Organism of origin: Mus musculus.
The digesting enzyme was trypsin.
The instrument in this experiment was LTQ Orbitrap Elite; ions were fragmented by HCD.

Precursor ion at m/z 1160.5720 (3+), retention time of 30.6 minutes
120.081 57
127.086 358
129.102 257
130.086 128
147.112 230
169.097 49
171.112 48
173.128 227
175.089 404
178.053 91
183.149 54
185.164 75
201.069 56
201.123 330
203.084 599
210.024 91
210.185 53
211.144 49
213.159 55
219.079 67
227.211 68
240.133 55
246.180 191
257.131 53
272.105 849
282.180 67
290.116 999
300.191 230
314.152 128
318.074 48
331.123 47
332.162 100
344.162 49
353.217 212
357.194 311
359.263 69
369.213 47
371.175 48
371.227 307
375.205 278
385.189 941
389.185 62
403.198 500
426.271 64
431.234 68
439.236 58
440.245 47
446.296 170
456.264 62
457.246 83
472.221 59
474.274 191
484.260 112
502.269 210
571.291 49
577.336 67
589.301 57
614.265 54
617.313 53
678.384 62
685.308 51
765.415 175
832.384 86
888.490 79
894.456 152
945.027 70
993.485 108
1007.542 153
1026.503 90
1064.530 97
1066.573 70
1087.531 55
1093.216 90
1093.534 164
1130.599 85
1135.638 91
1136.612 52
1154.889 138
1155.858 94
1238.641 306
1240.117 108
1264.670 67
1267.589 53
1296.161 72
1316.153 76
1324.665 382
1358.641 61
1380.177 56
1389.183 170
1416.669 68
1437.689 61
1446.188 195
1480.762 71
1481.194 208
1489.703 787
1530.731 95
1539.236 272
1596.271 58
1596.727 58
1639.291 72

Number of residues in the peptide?
Length: 31 residues.

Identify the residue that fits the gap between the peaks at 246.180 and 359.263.
The residue mass of leucine or isoleucine (L/I) is 113.084, which matches the gap of 113.083.

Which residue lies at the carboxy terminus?
It is lysine (K).

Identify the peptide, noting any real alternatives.
AMSLVSNEGDSEQNEIRNLQEKLESTMSLVK, confident

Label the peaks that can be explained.
129.102 (y1-H2O); 130.086 (y1-NH3); 147.112 (y1); 173.128 (SL-CO internal); 175.089 (a2); 185.164 (LV-CO internal); 201.069 (MS-H2O internal); 201.123 (SL internal); 203.084 (b2); 213.159 (LV internal); 219.079 (MS internal); 246.180 (y2); 272.105 (b3-H2O); 282.180 (SLV-H2O internal); 290.116 (b3); 300.191 (SLV internal); 314.152 (MSL-H2O internal); 331.123 (SNE internal); 332.162 (MSL internal); 353.217 (EKL-H2O internal); 359.263 (y3); 371.227 (EKL internal); 375.205 (a4); 385.189 (b4-H2O); 403.198 (b4); 431.234 (MSLV internal); 446.296 (y4); 474.274 (a5); 484.260 (b5-H2O); 502.269 (b5); 571.291 (b6-H2O); 577.336 (y5); 589.301 (b6); 678.384 (y6); 765.415 (y7); 832.384 (b8); 888.490 (y15^2+); 894.456 (y8); 945.027 (y16^2+); 1007.542 (y9); 1066.573 (y18^2+); 1093.216 (y29^3+); 1130.599 (y19^2+); 1135.638 (y10); 1154.889 (precursor-NH3^3+); 1238.641 (y21^2+); 1264.670 (y11); 1296.161 (y22^2+); 1316.153 (y23-NH3^2+); 1324.665 (y23^2+); 1380.177 (y24-H2O^2+); 1389.183 (y24^2+); 1437.689 (y25-NH3^2+); 1446.188 (y25^2+); 1481.194 (y26-NH3^2+); 1489.703 (y26^2+); 1530.731 (y27-NH3^2+); 1539.236 (y27^2+); 1639.291 (y29^2+)